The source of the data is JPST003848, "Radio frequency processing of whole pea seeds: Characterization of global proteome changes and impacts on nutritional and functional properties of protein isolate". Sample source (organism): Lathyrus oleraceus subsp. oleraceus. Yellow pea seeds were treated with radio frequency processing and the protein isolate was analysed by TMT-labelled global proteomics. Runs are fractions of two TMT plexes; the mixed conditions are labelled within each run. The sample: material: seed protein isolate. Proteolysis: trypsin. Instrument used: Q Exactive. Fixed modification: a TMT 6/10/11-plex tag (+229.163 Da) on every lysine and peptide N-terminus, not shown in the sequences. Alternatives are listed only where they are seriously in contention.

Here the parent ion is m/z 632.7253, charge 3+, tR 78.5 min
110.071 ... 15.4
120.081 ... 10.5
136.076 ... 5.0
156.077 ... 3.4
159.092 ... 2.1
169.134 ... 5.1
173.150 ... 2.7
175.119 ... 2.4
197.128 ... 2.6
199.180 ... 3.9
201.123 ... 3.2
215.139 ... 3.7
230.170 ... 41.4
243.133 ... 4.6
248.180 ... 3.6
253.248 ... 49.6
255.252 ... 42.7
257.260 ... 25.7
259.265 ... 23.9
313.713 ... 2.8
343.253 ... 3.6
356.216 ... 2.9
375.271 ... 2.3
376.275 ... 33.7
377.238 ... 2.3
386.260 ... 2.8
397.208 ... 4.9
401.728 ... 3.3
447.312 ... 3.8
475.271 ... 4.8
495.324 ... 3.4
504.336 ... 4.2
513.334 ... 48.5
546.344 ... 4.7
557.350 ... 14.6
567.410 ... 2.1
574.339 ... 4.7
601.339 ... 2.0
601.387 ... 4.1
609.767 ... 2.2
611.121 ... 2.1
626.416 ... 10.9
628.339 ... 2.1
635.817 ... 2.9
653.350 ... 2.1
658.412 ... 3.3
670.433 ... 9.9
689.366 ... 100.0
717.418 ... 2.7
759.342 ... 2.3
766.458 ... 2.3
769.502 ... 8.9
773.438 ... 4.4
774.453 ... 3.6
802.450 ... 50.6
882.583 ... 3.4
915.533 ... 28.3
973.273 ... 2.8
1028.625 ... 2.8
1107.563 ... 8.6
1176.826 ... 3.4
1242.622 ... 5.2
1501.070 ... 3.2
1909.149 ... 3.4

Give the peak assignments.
{"y1 +K": 376.28, "y2 +H": 513.33, "y3 +I": 626.42, "y3^2": 313.71, "b3 +STG": 475.27, "b4 +V": 574.34, "b5 +D": 689.37, "b6 +I": 802.45, "b7 +I": 915.53, "b8 +I": 1028.63, "y2-H2O": 495.32, "a4": 546.34, "a6": 774.45, "internal IE-CO": 215.14, "internal IE": 243.13, "internal IIE": 356.22, "imm H": 110.07, "tag ion": 230.17}

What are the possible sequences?
STGVDIIIEIIHK
How sure: near certain

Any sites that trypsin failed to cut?
No missed sites.

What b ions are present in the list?
b3, b4, b5, b6, b7 and b8.